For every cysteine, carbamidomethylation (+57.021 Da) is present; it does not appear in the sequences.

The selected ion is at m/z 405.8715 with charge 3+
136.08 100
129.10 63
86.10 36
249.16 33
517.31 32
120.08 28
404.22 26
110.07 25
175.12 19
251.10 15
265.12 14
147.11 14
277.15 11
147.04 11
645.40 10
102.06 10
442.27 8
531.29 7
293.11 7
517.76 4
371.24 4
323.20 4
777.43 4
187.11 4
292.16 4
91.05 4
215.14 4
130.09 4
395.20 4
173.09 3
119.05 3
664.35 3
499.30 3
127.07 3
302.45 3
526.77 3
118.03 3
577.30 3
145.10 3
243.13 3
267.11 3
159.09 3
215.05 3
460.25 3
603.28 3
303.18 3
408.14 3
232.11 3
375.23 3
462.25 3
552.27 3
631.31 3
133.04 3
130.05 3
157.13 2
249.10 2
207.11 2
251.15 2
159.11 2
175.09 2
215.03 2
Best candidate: YQ[Deamidated]DYKITQR
Estimated confidence: 99%
Modified residues: deamidation on Q2; Formula: C54H82N14O18; Explained intensity: 46%; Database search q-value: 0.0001; Organism: Homo sapiens; Residues whose order the peaks leave open: none
Ion assignments:
immonium L/I 86.10
immonium Y 136.08
y1 175.12
IT internal 215.14
a2 265.12
YK internal 292.16
b2 293.11
y2 303.18
y5^2 323.20
y3 404.22
b3 408.14
y7^2 462.25
y4-H2O 499.30
y4 517.31
y8-H2O^2 517.76
y8^2 526.77
y5 645.40

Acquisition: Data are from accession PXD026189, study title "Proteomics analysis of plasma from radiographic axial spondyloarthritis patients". The sample is from Homo sapiens. Sample conditions: material: depleted plasma; treatment: adalimumab; clinical group: axial spondyloarthritis, non-responder. Protease for the digest: trypsin. These spectra were measured on Q Exactive HF.